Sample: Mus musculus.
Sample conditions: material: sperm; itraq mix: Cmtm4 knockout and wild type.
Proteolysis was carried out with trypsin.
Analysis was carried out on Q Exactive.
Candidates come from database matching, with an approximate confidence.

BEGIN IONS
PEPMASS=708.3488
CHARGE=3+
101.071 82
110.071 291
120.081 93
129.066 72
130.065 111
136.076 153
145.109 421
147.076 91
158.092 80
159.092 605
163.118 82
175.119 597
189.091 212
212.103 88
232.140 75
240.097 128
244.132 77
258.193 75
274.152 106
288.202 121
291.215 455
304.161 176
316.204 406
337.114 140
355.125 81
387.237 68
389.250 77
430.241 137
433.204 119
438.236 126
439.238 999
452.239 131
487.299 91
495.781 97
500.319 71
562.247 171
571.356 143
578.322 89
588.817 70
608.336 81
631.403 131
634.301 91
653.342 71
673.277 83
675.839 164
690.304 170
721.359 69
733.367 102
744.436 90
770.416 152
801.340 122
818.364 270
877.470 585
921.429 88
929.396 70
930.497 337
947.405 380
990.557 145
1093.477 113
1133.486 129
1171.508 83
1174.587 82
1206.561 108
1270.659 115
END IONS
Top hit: (+144.10)-VK(+144.10)DMDLWEQQEEER
Probability correct: 99%
Runners-up: none close
Modifications: an iTRAQ 4-plex tag on the N-terminus and an iTRAQ 4-plex tag on K2
Calculated monoisotopic mass: 2122.0245 Da
Precursor mass error: +0.1 ppm
Backbone bonds with an ion: 10 of 13
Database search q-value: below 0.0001
From protein: Eukaryotic translation initiation factor 3 subunit A (Eif3a, P23116)
Position in protein: 719-732
Order not shown by the fragments: V1-D3, M4-D5
Fragment matches: 101.071 -> imm. Q, 145.109 -> cleaved tag, 158.092 -> y1-NH3+, 159.092 -> imm. W, 175.119 -> y1+, 304.161 -> y2+, 316.204 -> b3++, 433.204 -> y3+, 439.238 -> b5++, 495.781 -> b6++, 562.247 -> y4+, 588.817 -> b7++, 631.403 -> b3+, 634.301 -> int K(+144.10)DMD, 653.342 -> b8++, 673.277 -> y5-NH3+, 690.304 -> y5+, 744.436 -> b4-H2O+, 801.340 -> y6-NH3+, 818.364 -> y6+, 877.470 -> b5+, 929.396 -> y7-H2O+, 947.405 -> y7+, 990.557 -> b6+, 1133.486 -> y8+